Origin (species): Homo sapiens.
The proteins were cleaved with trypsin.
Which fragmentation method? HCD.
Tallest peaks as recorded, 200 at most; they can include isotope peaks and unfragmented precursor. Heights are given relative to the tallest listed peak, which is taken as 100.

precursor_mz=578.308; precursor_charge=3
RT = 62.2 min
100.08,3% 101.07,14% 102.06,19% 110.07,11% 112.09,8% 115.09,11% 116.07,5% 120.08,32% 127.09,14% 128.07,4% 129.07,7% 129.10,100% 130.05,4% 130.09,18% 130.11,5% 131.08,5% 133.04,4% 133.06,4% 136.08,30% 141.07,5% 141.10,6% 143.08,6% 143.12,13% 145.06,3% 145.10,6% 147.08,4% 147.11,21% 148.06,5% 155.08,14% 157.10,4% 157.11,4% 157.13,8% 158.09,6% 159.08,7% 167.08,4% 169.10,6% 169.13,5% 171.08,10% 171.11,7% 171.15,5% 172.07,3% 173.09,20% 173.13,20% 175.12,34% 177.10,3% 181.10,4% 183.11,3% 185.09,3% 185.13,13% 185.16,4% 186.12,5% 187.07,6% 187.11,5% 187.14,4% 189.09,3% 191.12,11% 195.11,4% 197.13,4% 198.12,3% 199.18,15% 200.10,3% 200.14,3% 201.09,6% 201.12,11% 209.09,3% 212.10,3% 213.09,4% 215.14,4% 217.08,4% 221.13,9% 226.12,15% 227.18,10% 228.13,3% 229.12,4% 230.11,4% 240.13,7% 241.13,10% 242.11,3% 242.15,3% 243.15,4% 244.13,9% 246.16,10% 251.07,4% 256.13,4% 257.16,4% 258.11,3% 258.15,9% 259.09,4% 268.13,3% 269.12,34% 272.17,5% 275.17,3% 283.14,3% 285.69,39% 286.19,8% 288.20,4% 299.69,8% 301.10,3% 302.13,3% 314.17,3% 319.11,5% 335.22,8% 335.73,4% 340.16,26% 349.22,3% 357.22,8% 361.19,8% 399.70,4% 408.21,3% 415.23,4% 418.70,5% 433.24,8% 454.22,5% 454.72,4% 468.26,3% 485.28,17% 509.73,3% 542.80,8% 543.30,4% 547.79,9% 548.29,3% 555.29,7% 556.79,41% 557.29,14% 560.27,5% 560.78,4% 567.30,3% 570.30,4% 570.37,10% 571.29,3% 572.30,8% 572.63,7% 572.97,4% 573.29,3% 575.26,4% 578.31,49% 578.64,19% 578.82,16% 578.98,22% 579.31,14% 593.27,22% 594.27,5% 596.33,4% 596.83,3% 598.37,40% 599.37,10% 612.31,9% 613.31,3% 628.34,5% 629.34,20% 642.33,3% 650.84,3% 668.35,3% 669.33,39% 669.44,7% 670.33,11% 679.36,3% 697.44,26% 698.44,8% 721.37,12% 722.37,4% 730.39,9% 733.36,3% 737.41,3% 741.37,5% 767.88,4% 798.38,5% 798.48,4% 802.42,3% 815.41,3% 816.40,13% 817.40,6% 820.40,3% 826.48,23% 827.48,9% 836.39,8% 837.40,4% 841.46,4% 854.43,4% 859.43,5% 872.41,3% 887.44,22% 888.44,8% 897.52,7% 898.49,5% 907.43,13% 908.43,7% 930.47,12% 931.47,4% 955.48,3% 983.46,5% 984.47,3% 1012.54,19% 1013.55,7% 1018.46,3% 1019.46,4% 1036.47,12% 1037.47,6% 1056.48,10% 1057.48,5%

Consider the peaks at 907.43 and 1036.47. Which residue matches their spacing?
The gap comes to 129.04. The residue that fits is glutamate (E), residue mass 129.04.

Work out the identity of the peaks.
y1 at 147.11; y2 at 275.17; y4 at 433.24; y5 at 593.27; y6 at 721.37; y6 2+ at 361.19; y7 at 836.39; y7 2+ at 418.70; y8 at 907.43; y8 2+ at 454.22; y9 at 1036.47; b2 at 201.12; b3 at 357.22; b4 at 485.28; b4 2+ at 243.15; b5 at 598.37; b5 2+ at 299.69; b6 at 697.44; b6 2+ at 349.22; b7 at 826.48; b8 at 897.52; b9 at 1012.54; b11 2+ at 650.84; y1-H2O at 129.10; y1-NH3 at 130.09; y2-H2O at 257.16; y2-NH3 at 258.15; y4-H2O at 415.23; y5-H2O at 575.26; y9-H2O at 1018.46; y9-H2O 2+ at 509.73; b2-H2O at 183.11; b4-NH3 at 468.26; b11-NH3 2+ at 642.33; a2 at 173.13; a5 at 570.37; a6 at 669.44; a7 at 798.48; parent-H2O 3+ at 572.30; parent 3+ at 578.31; int. C[Carbamidomethyl]GT-H2O at 301.10; int. C[Carbamidomethyl]GT at 319.11; imm(Q) at 101.07; imm(E) at 102.06; imm(R-NH3) at 112.09; imm(C(cam)) at 133.04; y1-H2O isotope at 130.11; y8 2+ isotope at 454.72; parent-H2O 3+ isotope at 572.63; parent-H2O 3+ 2nd isotope at 572.97; parent 3+ isotope at 578.64; parent 3+ 2nd isotope at 578.98; parent 3+ 3rd isotope at 579.31; b5 isotope at 599.37; b6 isotope at 698.44; y6 isotope at 722.37; b7 isotope at 827.48; y7 isotope at 837.40; y8 isotope at 908.43; b9 isotope at 1013.55; y9 isotope at 1037.47

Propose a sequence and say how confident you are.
{"SLRQLVEADKC[Carbamidomethyl]GTQK": "99%"}